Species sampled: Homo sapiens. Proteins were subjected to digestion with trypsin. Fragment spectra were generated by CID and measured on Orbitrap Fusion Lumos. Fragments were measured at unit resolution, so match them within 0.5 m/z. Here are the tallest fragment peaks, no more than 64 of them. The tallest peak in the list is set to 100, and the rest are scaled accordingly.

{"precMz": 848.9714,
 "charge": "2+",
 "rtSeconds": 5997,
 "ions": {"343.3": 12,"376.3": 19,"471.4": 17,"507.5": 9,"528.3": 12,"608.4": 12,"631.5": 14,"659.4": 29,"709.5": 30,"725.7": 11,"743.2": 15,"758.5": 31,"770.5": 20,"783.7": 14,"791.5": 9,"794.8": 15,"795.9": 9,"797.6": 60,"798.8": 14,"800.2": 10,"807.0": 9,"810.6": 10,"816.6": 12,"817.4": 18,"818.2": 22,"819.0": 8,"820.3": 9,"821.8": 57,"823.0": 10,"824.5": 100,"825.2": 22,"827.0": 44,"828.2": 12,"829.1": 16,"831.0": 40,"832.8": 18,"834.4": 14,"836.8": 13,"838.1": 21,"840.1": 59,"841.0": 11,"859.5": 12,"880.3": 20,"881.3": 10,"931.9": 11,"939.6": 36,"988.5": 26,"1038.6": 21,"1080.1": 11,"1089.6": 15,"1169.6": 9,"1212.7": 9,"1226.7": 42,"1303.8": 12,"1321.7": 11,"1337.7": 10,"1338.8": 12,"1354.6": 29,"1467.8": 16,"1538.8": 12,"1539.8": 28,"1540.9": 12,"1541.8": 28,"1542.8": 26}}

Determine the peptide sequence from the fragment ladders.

The precursor m/z of 848.9714 at charge 2+ translates to a neutral mass of 1695.928 Da.

y series | from C-terminus | start H2O + H+ (19.018):
y1 376.3: +357.3 = K(+229.16)
y2 507.5: +131.2 = M
y3 608.4: +100.9 = T
y4 709.5: +101.1 = T
y6 939.6: +230.1 = a gap, perhaps D + D, or E + T, or M + V
y7 1038.6: +99.0 = V
y8 1169.6: +131.0 = M
y9 1226.7: +57.1 = G
y10 1354.6: +127.9 = Q
The whole peptide (MH+) lies 342.3 above the last y ion, matching L/I with the terminal +229.16

The b series goes from the N-terminus, and its starting value is a proton (1.007):
b1 343.3: +342.3 = L/I with the terminal +229.16
b2 471.4: +128.1 = Q
b3 528.3: +56.9 = G
b4 659.4: +131.1 = M
b5 758.5: +99.1 = V
b6 859.5: +101.0 = T
b7 988.5: +129.0 = E
b8 1089.6: +101.1 = T
b10 1321.7: +232.1 = a gap, perhaps M + T
Gap from the last b ion to MH+ - H2O: 357.2 = K(+229.16)

The peptide comes out as [+229.1629]-LQGMVTETTMK[+229.1629], calculated mass 1695.931 Da. Telling L from I takes more than these masses.

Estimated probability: 99%
Identified fragments:
ion	m/z
b1	343.3
y1	376.3
b2	471.4
y2	507.5
b3	528.3
y3	608.4
a4	631.5
b4	659.4
y4	709.5
b5	758.5
precursor-H2O++	840.1
b6	859.5
y6	939.6
b7	988.5
y7	1038.6
b8	1089.6
y8	1169.6
y9	1226.7
b10-H2O	1303.8
b10	1321.7
y10-NH3	1337.7
y10	1354.6